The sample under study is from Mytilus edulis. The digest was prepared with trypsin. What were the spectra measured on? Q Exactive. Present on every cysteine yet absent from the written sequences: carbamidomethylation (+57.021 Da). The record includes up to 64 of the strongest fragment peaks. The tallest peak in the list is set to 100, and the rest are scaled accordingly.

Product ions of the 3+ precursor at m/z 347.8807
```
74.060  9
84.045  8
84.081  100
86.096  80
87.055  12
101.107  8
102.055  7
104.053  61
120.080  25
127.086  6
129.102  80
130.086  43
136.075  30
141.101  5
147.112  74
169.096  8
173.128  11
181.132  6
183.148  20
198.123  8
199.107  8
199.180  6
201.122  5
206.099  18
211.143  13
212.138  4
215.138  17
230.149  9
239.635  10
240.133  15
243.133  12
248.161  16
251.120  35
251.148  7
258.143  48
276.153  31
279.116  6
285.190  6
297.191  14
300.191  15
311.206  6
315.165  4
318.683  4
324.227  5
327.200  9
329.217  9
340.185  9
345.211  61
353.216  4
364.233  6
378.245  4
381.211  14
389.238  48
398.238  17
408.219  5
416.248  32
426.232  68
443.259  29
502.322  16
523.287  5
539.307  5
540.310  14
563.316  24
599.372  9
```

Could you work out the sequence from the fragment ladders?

Precursor (3+) at m/z 347.8807: neutral mass 1040.620 Da.

y series from the C-terminal end, starting value H2O + H+ (19.018):
y1 147.112: +128.094 = K
y2 276.153: +129.041 = E
y3 389.238: +113.085 = L/I
y4 502.322: +113.084 = L/I
y5 599.372: +97.050 = P
How far from the last y ion to MH+? 442.26 = residues not identified by this step

b-ion series, N-terminus onward, starting at 1.007 (a proton):
b2 230.149: +229.142 = a gap consistent with K + T
b3 329.217: +99.068 = V
b4 443.259: +114.042 = N
b5 540.310: +97.051 = P

Result: <229.142>VNPLLEK, incomplete where a mass is shown. Mass does not tell L from I, so L stands for either.

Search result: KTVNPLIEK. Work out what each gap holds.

229.142 = KT (calculated 229.143)
The peptide's calculated mass is 1040.623 Da.

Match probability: 99%
Explained peaks:
- 74.060: y1++
- 84.045: imm E-H2O
- 84.081: imm K-NH3
- 86.096: imm L/I
- 87.055: imm N
- 101.107: a1+
- 102.055: imm E
- 129.102: y1-H2O+
- 130.086: y1-NH3+
- 147.112: y1+
- 173.128: TV-CO internal
- 183.148: PL-CO internal
- 201.122: TV internal
- 211.143: PL internal
- 212.138: b2-H2O+
- 215.138: IE-CO internal
- 230.149: b2+
- 243.133: IE internal
- 258.143: y2-H2O+
- 276.153: y2+
- 300.191: y5++
- 311.206: b3-H2O+
- 315.165: TVN internal
- 324.227: PLI internal
- 327.200: b6++
- 329.217: b3+
- 389.238: y3+
- 426.232: b4-NH3+
- 443.259: b4+
- 502.322: y4+
- 523.287: b5-NH3+
- 540.310: b5+
- 599.372: y5+